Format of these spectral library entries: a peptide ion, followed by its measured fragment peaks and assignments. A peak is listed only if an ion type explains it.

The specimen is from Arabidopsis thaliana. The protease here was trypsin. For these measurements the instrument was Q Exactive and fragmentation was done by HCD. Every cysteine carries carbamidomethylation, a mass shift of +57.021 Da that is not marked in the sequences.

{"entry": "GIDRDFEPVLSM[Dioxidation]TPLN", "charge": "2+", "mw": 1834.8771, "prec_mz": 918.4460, "peak_mz": [120.081, 133.061, 169.133, 183.149, 197.127, 211.143, 246.143, 251.069, 312.191, 325.187, 326.170, 334.105, 343.197, 352.117, 426.233, 427.219, 444.245, 465.200, 557.266, 571.794, 661.322, 694.304, 704.331, 747.347, 789.377, 805.385, 807.387, 833.376, 930.420, 985.494, 986.476, 1001.500, 1003.511, 1029.498, 1114.586, 1142.581, 1229.604, 1392.643, 1465.693, 1475.691, 1493.692], "ab": [3, 6, 4, 30, 6, 44, 10, 6, 3, 3, 10, 5, 100, 8, 3, 3, 20, 3, 5, 4, 9, 5, 9, 3, 3, 8, 5, 65, 3, 3, 4, 12, 11, 36, 14, 48, 8, 14, 26, 14, 35], "label": ["imm F", "y_1", "internal PV-CO", "internal PL-CO", "internal PV", "internal PL", "y_2", "internal SM[Dioxidation]", "internal TPL", "y_3-H2O", "y_3-NH3", "internal SM[Dioxidation]T-H2O", "y_3", "internal SM[Dioxidation]T", "y_4-H2O", "y_4-NH3", "y_4", "internal LSM[Dioxidation]T", "b_5", "b_10++", "internal PVLSM[Dioxidation]T", "y_6", "b_6", "b_13++", "y_7-H2O", "a_7", "y_7", "b_7", "b_8", "y_9-H2O", "y_9-NH3", "a_9", "y_9", "b_9", "a_10", "b_10", "b_11", "b_12", "a_13", "b_13-H2O", "b_13"]}
Certainty: 0.90

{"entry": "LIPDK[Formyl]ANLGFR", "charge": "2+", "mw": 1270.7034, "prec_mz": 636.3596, "peak_mz": [120.081, 158.092, 175.119, 185.092, 199.180, 205.098, 213.087, 227.175, 272.125, 322.186, 369.176, 379.208, 440.213, 492.291, 514.270, 514.765, 523.274, 554.256, 579.811, 606.335, 667.344, 677.371, 833.460, 948.489, 1028.508, 1045.540], "ab": [6, 1, 6, 5, 35, 1, 7, 8, 1, 1, 8, 8, 4, 4, 3, 2, 100, 2, 1, 9, 2, 13, 18, 21, 2, 52], "label": ["imm F", "y_1-NH3", "y_1", "internal PD-CO", "a_2", "internal GF", "internal PD", "b_2", "internal DK[Formyl]", "y_2", "internal PDK[Formyl]", "y_3", "internal PDK[Formyl]A", "y_4", "y_9-H2O++", "y_9-NH3++", "y_9++", "internal PDK[Formyl]AN", "y_10++", "y_5", "internal PDK[Formyl]ANL", "y_6", "y_7", "y_8", "y_9-NH3", "y_9"]}
Certainty: 0.90